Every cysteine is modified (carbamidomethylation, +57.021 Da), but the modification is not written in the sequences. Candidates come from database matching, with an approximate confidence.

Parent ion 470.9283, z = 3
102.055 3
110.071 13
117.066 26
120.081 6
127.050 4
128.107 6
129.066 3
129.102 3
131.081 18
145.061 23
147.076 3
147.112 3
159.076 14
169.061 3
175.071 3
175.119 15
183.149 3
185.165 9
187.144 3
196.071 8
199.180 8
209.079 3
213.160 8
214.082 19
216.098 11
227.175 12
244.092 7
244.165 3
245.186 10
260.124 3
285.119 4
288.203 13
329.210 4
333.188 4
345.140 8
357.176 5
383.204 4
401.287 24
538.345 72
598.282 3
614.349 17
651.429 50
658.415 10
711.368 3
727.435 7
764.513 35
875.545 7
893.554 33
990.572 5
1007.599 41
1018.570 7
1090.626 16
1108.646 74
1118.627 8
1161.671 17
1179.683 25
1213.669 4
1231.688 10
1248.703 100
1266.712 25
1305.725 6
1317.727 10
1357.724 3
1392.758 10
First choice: GSSATNELLHLLR
Match confidence: 99%
Other possibilities: none close
Formula: C60H103N19O20
Monoisotopic mass: 1409.7627 Da
Error: +0.3 ppm
Observed mass: 1409.763 Da
Order not shown by the fragments: G1-S2
Annotated peaks: y1 at 175.12, y2 at 288.20, y3 at 401.29, y4 at 538.35, y5 at 651.43, y6 at 764.51, y7 at 893.55, y8 at 1007.60, y9 at 1108.65, y10 at 1179.68, y11 at 1266.71, b2 at 145.06, y7-H2O at 875.55, y8-NH3 at 990.57, y9-H2O at 1090.63, y10-H2O at 1161.67, y11-H2O at 1248.70, b2-H2O at 127.05, b3-H2O at 214.08, b4-H2O at 285.12, a2 at 117.07, int. SA-CO at 131.08, int. SS-CO at 147.08, int. SA at 159.08, int. SS at 175.07, int. LL-CO at 199.18, int. TN at 216.10, int. LL at 227.18, int. NE at 244.09, int. SAT at 260.12, int. TNE at 345.14, int. NEL at 357.18, imm(E) at 102.06, imm(H) at 110.07

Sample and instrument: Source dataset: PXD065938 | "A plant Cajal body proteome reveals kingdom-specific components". The sample originates from Nicotiana benthamiana. The peptides come from proteins digested with trypsin. Fragment m/z values are singly charged equivalents where a charge could be assigned, and as recorded otherwise.